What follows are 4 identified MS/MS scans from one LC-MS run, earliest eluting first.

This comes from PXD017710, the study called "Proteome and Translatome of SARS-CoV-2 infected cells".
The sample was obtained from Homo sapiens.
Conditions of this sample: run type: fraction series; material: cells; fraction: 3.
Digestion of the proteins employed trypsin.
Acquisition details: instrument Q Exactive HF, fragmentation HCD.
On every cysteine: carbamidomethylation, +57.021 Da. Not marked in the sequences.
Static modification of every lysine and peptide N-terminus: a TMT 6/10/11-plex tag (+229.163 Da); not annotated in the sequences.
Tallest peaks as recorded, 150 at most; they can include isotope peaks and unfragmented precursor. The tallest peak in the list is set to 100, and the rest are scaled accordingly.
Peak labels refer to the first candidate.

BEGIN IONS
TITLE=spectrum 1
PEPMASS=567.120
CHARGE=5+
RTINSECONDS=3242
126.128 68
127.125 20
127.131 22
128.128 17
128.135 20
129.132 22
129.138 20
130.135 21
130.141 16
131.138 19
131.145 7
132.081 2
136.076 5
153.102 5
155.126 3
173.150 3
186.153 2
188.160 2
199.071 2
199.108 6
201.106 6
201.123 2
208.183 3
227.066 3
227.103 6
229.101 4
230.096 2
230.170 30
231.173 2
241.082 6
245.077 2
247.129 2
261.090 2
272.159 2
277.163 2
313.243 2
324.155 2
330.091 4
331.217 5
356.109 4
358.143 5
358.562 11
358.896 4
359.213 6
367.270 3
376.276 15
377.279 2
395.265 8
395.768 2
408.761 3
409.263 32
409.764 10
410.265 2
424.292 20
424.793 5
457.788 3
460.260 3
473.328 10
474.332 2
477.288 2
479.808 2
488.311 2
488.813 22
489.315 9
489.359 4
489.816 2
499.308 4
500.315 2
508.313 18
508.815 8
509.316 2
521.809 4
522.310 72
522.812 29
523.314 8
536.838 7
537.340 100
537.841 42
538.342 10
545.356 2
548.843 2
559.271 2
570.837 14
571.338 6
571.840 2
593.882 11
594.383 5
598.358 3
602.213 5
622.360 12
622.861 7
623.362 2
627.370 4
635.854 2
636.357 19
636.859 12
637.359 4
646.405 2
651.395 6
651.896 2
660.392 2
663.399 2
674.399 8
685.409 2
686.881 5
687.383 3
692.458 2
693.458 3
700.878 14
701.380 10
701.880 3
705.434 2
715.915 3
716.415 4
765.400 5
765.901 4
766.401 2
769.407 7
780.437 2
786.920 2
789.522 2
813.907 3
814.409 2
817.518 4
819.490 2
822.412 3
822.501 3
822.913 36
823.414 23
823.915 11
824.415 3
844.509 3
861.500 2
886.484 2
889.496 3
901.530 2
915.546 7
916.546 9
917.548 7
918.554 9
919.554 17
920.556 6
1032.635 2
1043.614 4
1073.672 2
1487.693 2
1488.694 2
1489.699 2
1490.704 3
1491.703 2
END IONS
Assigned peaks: [(376.276, "y1 +K"), (367.270, "y2 2+ +K"), (424.292, "y3 2+ +N"), (488.813, "y4 2+ +E"), (1073.672, "y5 +P"), (537.340, "y5 2+"), (358.562, "y5 3+"), (593.882, "y6 2+ +L"), (651.395, "y7 2+ +D"), (715.915, "y8 2+ +E"), (780.437, "y9 2+ +E"), (359.213, "b1 +E"), (460.260, "b2 +T"), (817.518, "b3 +K"), (409.263, "b3 2+"), (457.788, "b4 2+ +P"), (1043.614, "b5 +E"), (522.310, "b5 2+"), (570.837, "b6 2+ +P"), (636.357, "b7 2+ +M"), (700.878, "b8 2+ +E"), (765.400, "b9 2+ +E"), (822.913, "b10 2+ +D"), (479.808, "y4-H2O 2+"), (813.907, "b10-H2O 2+"), (331.217, "a1"), (789.522, "a3"), (199.108, "PE-CO internal"), (201.106, "PM-CO internal"), (227.066, "ED-H2O internal"), (227.103, "PE internal"), (229.101, "PM internal"), (245.077, "ED internal"), (261.090, "ME internal"), (324.155, "PEP internal"), (358.143, "EPM internal"), (602.213, "PMEED internal"), (685.409, "TKPE internal"), (230.170, "cleaved tag"), (126.128, "reporter"), (127.125, "reporter"), (127.131, "reporter"), (128.128, "reporter"), (128.135, "reporter"), (129.132, "reporter"), (129.138, "reporter"), (130.135, "reporter"), (130.141, "reporter"), (131.138, "reporter"), (131.145, "reporter"), (231.173, "cleaved tag isotope"), (358.896, "y5 3+ isotope"), (377.279, "y1 isotope"), (409.764, "b3 2+ isotope"), (410.265, "b3 2+ 2nd isotope"), (424.793, "y3 2+ isotope"), (489.315, "y4 2+ isotope"), (489.816, "y4 2+ 2nd isotope"), (522.812, "b5 2+ isotope"), (523.314, "b5 2+ 2nd isotope"), (537.841, "y5 2+ isotope"), (538.342, "y5 2+ 2nd isotope"), (571.338, "b6 2+ isotope"), (571.840, "b6 2+ 2nd isotope"), (594.383, "y6 2+ isotope"), (636.859, "b7 2+ isotope"), (637.359, "b7 2+ 2nd isotope"), (651.896, "y7 2+ isotope"), (701.380, "b8 2+ isotope"), (701.880, "b8 2+ 2nd isotope"), (716.415, "y8 2+ isotope"), (765.901, "b9 2+ isotope"), (766.401, "b9 2+ 2nd isotope"), (814.409, "b10-H2O 2+ isotope"), (823.414, "b10 2+ isotope"), (823.915, "b10 2+ 2nd isotope"), (824.415, "b10 2+ 3rd isotope")]
Sequences that fit: {"ETKPEPMEEDLPENKK picked at isotope +1": 0.99}
Monoisotopic mass: 2829.5605 Da | Explained intensity: 77% | Organism: Homo sapiens

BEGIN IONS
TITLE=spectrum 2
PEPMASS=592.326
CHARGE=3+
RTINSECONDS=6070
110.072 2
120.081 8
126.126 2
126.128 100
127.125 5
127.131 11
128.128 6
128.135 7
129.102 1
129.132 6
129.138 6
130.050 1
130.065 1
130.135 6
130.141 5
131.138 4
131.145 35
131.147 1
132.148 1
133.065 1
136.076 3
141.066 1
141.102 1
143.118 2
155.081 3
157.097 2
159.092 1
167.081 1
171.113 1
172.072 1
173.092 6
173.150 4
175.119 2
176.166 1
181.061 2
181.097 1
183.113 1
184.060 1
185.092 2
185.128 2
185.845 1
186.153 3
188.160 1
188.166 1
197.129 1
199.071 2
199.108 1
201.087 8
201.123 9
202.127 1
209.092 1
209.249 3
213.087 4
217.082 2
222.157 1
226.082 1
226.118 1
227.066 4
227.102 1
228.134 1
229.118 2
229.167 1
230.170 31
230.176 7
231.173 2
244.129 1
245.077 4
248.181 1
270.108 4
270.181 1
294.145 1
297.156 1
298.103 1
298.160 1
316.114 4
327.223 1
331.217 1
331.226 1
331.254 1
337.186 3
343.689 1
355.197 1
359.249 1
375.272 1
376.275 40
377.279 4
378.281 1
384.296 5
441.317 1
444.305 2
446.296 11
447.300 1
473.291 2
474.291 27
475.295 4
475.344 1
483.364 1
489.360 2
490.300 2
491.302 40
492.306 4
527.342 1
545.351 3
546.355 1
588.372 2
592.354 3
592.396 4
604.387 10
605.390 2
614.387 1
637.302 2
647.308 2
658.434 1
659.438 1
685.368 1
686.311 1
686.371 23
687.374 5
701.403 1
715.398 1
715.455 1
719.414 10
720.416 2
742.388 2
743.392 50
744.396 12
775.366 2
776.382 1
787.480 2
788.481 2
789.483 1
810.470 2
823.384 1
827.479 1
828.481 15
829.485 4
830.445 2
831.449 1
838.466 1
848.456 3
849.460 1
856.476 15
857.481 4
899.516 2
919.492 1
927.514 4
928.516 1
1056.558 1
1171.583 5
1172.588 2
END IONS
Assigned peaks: [(376.275, "y1 +K"), (491.302, "y2 +D"), (604.387, "y3 +I"), (719.414, "y4 +D"), (848.456, "y5 +E"), (919.492, "y6 +A"), (327.223, "b1 +P"), (474.291, "b2 +F"), (686.371, "b4 +PD"), (743.392, "b5 +G"), (856.476, "b6 +L"), (927.514, "b7 +A"), (1056.558, "b8 +E"), (1171.583, "b9 +D"), (359.249, "y1-NH3"), (473.291, "y2-H2O"), (701.403, "y4-H2O"), (830.445, "y5-H2O"), (838.466, "b6-H2O"), (446.296, "a2"), (715.398, "a5"), (828.481, "a6"), (899.516, "a7"), (143.118, "GL-CO internal"), (171.113, "GL internal"), (173.092, "AE-CO internal"), (185.092, "PD-CO internal"), (185.128, "LA internal"), (201.087, "AE internal"), (201.123, "DI-CO internal"), (213.087, "PD internal"), (217.082, "ED-CO internal"), (227.066, "ED-H2O internal"), (229.118, "DI internal"), (245.077, "ED internal"), (270.108, "PDG internal"), (298.103, "AED-H2O internal"), (316.114, "AED internal"), (120.081, "imm F"), (230.170, "cleaved tag"), (126.126, "reporter"), (126.128, "reporter"), (127.125, "reporter"), (127.131, "reporter"), (128.128, "reporter"), (128.135, "reporter"), (129.132, "reporter"), (129.138, "reporter"), (130.135, "reporter"), (130.141, "reporter"), (131.138, "reporter"), (131.145, "reporter"), (131.147, "reporter"), (132.148, "reporter isotope"), (202.127, "DI-CO internal isotope"), (231.173, "cleaved tag isotope"), (377.279, "y1 isotope"), (378.281, "y1 2nd isotope"), (447.300, "a2 isotope"), (475.295, "b2 isotope"), (492.306, "y2 isotope"), (605.390, "y3 isotope"), (687.374, "b4 isotope"), (720.416, "y4 isotope"), (744.396, "b5 isotope"), (829.485, "a6 isotope"), (831.449, "y5-H2O isotope"), (849.460, "y5 isotope"), (857.481, "b6 isotope"), (928.516, "b7 isotope"), (1172.588, "b9 isotope")]
Sequences that fit: {"PFPDGLAEDIDK": 0.99}
Monoisotopic mass: 1773.9555 Da | Explained intensity: 83% | Organism: Homo sapiens

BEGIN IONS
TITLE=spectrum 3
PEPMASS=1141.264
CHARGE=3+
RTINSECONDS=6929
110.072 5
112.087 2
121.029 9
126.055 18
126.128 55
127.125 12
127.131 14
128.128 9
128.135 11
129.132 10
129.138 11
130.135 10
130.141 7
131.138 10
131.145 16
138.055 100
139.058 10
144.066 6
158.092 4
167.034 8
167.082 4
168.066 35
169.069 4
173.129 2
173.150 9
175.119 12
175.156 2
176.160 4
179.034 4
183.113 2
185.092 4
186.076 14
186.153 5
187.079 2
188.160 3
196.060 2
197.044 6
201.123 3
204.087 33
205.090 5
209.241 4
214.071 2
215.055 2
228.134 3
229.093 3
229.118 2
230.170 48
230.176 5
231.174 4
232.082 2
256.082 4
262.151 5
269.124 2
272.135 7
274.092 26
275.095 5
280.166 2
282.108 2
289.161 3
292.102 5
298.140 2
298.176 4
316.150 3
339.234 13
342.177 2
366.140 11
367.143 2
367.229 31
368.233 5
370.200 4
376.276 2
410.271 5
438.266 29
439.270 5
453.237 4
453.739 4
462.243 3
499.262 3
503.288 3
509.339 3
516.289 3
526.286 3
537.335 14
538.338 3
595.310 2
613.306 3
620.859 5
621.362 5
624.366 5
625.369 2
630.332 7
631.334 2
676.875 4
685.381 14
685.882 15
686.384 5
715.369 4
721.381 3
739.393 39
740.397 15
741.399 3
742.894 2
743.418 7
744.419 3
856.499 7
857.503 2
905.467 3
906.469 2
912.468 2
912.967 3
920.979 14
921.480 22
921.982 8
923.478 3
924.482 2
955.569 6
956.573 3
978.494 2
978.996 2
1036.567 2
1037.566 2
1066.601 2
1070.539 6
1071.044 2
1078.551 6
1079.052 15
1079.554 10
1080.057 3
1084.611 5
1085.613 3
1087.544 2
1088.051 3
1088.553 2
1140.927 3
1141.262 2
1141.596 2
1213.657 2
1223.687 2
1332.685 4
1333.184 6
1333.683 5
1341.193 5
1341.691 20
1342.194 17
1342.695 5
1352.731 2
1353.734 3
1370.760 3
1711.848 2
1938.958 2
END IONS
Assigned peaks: [(175.119, "y1 +R"), (289.161, "y2 +N"), (516.289, "y4 +NI"), (630.332, "y5 +N"), (743.418, "y6 +I"), (856.499, "y7 +L"), (955.569, "y8 +V"), (1084.611, "y9 +E"), (620.859, "y10 2+ +R"), (685.381, "y11 2+ +E"), (742.894, "y12 2+ +D"), (920.979, "y15 2+ +LNE"), (978.494, "y16 2+ +D"), (1078.551, "y18 2+ +SL"), (1341.193, "y23 2+"), (367.229, "b1 +H"), (438.266, "b2 +A"), (537.335, "b3 +V"), (624.366, "b4 +S"), (739.393, "b5 +D"), (370.200, "b5 2+"), (923.478, "b7 +PS"), (462.243, "b7 2+"), (1036.567, "b8 +I"), (158.092, "y1-NH3"), (272.135, "y2-NH3"), (499.262, "y4-NH3"), (613.306, "y5-NH3"), (1066.601, "y9-H2O"), (1223.687, "y10-NH3"), (1352.731, "y11-NH3"), (912.468, "y15-NH3 2+"), (1938.958, "y16-NH3"), (1332.685, "y23-NH3 2+"), (721.381, "b5-H2O"), (905.467, "b7-H2O"), (453.237, "b7-H2O 2+"), (339.234, "a1"), (410.271, "a2"), (509.339, "a3"), (280.166, "PSI-H2O internal"), (298.140, "LDS-H2O internal"), (298.176, "PSI internal"), (316.150, "LDS internal"), (342.177, "INN internal"), (526.286, "PSILD internal"), (110.072, "imm H"), (112.087, "imm R-NH3"), (230.170, "cleaved tag"), (126.128, "reporter"), (127.125, "reporter"), (127.131, "reporter"), (128.128, "reporter"), (128.135, "reporter"), (129.132, "reporter"), (129.138, "reporter"), (130.135, "reporter"), (130.141, "reporter"), (131.138, "reporter"), (131.145, "reporter"), (231.174, "cleaved tag isotope"), (368.233, "b1 isotope"), (439.270, "b2 isotope"), (453.739, "b7-H2O 2+ isotope"), (538.338, "b3 isotope"), (621.362, "y10 2+ isotope"), (625.369, "b4 isotope"), (631.334, "y5 isotope"), (685.882, "y11 2+ isotope"), (686.384, "y11 2+ 2nd isotope"), (740.397, "b5 isotope"), (741.399, "b5 2nd isotope"), (744.419, "y6 isotope"), (857.503, "y7 isotope"), (906.469, "b7-H2O isotope"), (912.967, "y15-NH3 2+ isotope"), (921.480, "y15 2+ isotope"), (921.982, "y15 2+ 2nd isotope"), (924.482, "b7 isotope"), (956.573, "y8 isotope"), (978.996, "y16 2+ isotope"), (1037.566, "b8 isotope"), (1079.052, "y18 2+ isotope"), (1079.554, "y18 2+ 2nd isotope"), (1080.057, "y18 2+ 3rd isotope"), (1085.613, "y9 isotope"), (1333.184, "y23-NH3 2+ isotope"), (1333.683, "y23-NH3 2+ 2nd isotope"), (1341.691, "y23 2+ isotope"), (1342.194, "y23 2+ 2nd isotope"), (1342.695, "y23 2+ 3rd isotope"), (1353.734, "y11-NH3 isotope")]
Sequences that fit: {"HAVSDPSILDSLDLNEDEREVLINNINR picked at isotope +2": 0.99}
Monoisotopic mass: 3418.7531 Da | Explained intensity: 63% | Organism: Homo sapiens

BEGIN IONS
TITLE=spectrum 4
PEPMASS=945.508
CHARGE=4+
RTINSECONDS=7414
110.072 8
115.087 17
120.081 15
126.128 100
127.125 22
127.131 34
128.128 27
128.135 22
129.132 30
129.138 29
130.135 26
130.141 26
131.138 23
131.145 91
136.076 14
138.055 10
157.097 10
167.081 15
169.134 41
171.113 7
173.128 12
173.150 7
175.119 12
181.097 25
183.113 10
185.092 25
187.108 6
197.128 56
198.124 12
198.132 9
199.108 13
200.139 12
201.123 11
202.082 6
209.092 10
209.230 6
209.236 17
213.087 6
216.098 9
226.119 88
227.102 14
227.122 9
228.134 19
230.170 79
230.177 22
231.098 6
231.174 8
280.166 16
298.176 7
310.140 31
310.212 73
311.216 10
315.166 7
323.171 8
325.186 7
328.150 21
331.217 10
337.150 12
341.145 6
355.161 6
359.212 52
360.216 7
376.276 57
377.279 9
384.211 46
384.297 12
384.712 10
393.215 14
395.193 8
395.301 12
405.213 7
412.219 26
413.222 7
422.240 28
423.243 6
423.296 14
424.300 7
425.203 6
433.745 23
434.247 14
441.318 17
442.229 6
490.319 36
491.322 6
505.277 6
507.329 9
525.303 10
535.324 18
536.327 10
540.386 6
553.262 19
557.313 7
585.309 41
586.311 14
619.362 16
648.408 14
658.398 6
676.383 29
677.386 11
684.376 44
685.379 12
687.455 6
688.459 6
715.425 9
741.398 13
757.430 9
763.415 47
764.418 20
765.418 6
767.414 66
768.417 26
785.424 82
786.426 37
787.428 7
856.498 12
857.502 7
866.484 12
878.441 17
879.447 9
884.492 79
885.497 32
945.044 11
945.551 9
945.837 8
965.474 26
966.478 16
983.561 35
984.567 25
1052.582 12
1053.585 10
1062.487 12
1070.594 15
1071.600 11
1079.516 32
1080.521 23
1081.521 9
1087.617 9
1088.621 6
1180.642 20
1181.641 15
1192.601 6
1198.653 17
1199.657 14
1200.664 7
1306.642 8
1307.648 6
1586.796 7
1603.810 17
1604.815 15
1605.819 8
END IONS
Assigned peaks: [(376.276, "y1 +K"), (490.319, "y2 +N"), (619.362, "y3 +E"), (676.383, "y4 +G"), (763.415, "y5 +S"), (878.441, "y6 +D"), (965.474, "y7 +S"), (1079.516, "y8 +N"), (1192.601, "y9 +I"), (1306.642, "y10 +N"), (1603.810, "y13 +PSI"), (359.212, "b1 +E"), (585.309, "b3 +PE"), (684.376, "b4 +V"), (785.424, "b5 +T"), (884.492, "b6 +V"), (983.561, "b7 +V"), (1070.594, "b8 +S"), (1198.653, "b9 +Q"), (1062.487, "y8-NH3"), (1586.796, "y13-NH3"), (767.414, "b5-H2O"), (866.484, "b6-H2O"), (1052.582, "b8-H2O"), (1180.642, "b9-H2O"), (331.217, "a1"), (557.313, "a3"), (757.430, "a5"), (856.498, "a6"), (157.097, "PS-CO internal"), (167.081, "PS-H2O internal"), (169.134, "PV-CO internal"), (171.113, "PT-CO internal"), (173.128, "VT-CO internal"), (181.097, "PT-H2O internal"), (183.113, "VT-H2O internal"), (185.092, "PS internal"), (187.108, "VS internal"), (197.128, "PV internal"), (198.124, "QP-CO internal"), (199.108, "PT internal"), (200.139, "IN-CO internal"), (201.123, "VT internal"), (202.082, "NS internal"), (209.092, "PE-H2O internal"), (213.087, "TE-H2O internal"), (216.098, "SQ internal"), (226.119, "QP internal"), (227.102, "PE internal"), (228.134, "IN internal"), (231.098, "TE internal"), (280.166, "IPS-H2O internal"), (298.176, "IPS internal"), (310.140, "PTE-H2O internal"), (310.212, "PVL internal"), (315.166, "VSQ internal"), (323.171, "PQP internal"), (325.186, "QPV internal"), (328.150, "PTE internal"), (337.150, "EPQ-H2O internal"), (355.161, "EPQ internal"), (412.219, "VSQP internal"), (422.240, "PQPV internal"), (423.296, "PVLI internal"), (425.203, "PTEP internal"), (525.303, "PSINI internal"), (535.324, "PQPVL internal"), (553.262, "PTEPQ internal"), (648.408, "PQPVLI internal"), (230.170, "cleaved tag"), (126.128, "reporter"), (127.125, "reporter"), (127.131, "reporter"), (128.128, "reporter"), (128.135, "reporter"), (129.132, "reporter"), (129.138, "reporter"), (130.135, "reporter"), (130.141, "reporter"), (131.138, "reporter"), (131.145, "reporter"), (198.132, "PV internal isotope"), (227.122, "QP internal isotope"), (231.174, "cleaved tag isotope"), (311.216, "PVL internal isotope"), (360.216, "b1 isotope"), (377.279, "y1 isotope"), (413.222, "VSQP internal isotope"), (423.243, "PQPV internal isotope"), (424.300, "PVLI internal isotope"), (491.322, "y2 isotope"), (536.327, "PQPVL internal isotope"), (586.311, "b3 isotope"), (677.386, "y4 isotope"), (685.379, "b4 isotope"), (764.418, "y5 isotope"), (765.418, "y5 2nd isotope"), (768.417, "b5-H2O isotope"), (786.426, "b5 isotope"), (787.428, "b5 2nd isotope"), (857.502, "a6 isotope"), (879.447, "y6 isotope"), (885.497, "b6 isotope"), (966.478, "y7 isotope"), (984.567, "b7 isotope"), (1053.585, "b8-H2O isotope"), (1071.600, "b8 isotope"), (1080.521, "y8 isotope"), (1081.521, "y8 2nd isotope"), (1181.641, "b9-H2O isotope"), (1199.657, "b9 isotope"), (1200.664, "b9 2nd isotope"), (1307.648, "y10 isotope"), (1604.815, "y13 isotope"), (1605.819, "y13 2nd isotope")]
Sequences that fit: {"EPEVTVVSQPTEPQPVLIPSININSDSGENK picked at isotope +3": 0.98}
Monoisotopic mass: 3774.9933 Da | Explained intensity: 86% | Organism: Homo sapiens